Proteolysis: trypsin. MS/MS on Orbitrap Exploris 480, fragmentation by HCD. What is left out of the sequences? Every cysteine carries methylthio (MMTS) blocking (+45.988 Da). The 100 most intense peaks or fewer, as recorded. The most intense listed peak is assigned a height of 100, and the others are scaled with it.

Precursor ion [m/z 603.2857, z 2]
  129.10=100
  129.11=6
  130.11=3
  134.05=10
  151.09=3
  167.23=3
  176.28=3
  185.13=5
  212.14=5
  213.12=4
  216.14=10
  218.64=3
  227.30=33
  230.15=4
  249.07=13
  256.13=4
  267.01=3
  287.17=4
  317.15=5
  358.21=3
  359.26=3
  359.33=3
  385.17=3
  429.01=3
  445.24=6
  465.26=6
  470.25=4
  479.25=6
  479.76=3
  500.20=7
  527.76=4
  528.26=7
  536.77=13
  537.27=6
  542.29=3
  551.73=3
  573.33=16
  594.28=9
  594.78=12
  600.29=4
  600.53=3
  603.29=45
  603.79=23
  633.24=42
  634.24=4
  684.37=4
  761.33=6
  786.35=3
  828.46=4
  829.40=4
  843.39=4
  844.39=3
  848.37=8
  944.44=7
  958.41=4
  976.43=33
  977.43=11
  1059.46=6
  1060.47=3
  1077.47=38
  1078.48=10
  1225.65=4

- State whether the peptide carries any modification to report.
  No, there is none to report.

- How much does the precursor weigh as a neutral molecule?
  A neutral mass of 1204.557 Da follows from (m/z − 1.00728) × 2.

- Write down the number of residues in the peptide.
  It contains 12 residues.

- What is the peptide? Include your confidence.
  KTGASKPSAEDD
P(correct): 99%

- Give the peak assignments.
  m/z 134.05: y1
m/z 249.07: y2
m/z 633.24: y6
m/z 761.33: y7
m/z 848.37: y8
m/z 976.43: y10
m/z 1077.47: y11
m/z 230.15: b2
m/z 287.17: b3
m/z 358.21: b4
m/z 445.24: b5
m/z 573.33: b6
m/z 828.46: b9
m/z 479.25: b10^2
m/z 536.77: b11^2
m/z 958.41: y10-18
m/z 1059.46: y11-18
m/z 212.14: b2-18
m/z 213.12: b2-17
m/z 470.25: b10-18^2
m/z 527.76: b11-18^2
m/z 594.28: parent-18^2
m/z 594.78: parent-17^2
m/z 603.29: parent^2
m/z 216.14: int(SK)
m/z 256.13: int(PSA)
m/z 317.15: int(TGAS)
m/z 385.17: int(PSAE)
m/z 500.20: int(PSAED)
m/z 479.76: b10^2 M+1
m/z 537.27: b11^2 M+1
m/z 603.79: parent^2 M+1
m/z 634.24: y6 M+1
m/z 977.43: y10 M+1
m/z 1060.47: y11-18 M+1
m/z 1078.48: y11 M+1

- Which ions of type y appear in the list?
  y1, y2, y6, y7, y8, y10 and y11.

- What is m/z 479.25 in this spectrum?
  The ion observed at m/z 479.25 is b10^2. It represents the first 10 residues (KTGASKPSAE), charge 2+.

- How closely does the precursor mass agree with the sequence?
  The theoretical m/z is 603.2859, which gives an error of -0.3 ppm.

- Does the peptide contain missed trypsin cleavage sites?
  1, C-terminal to K1.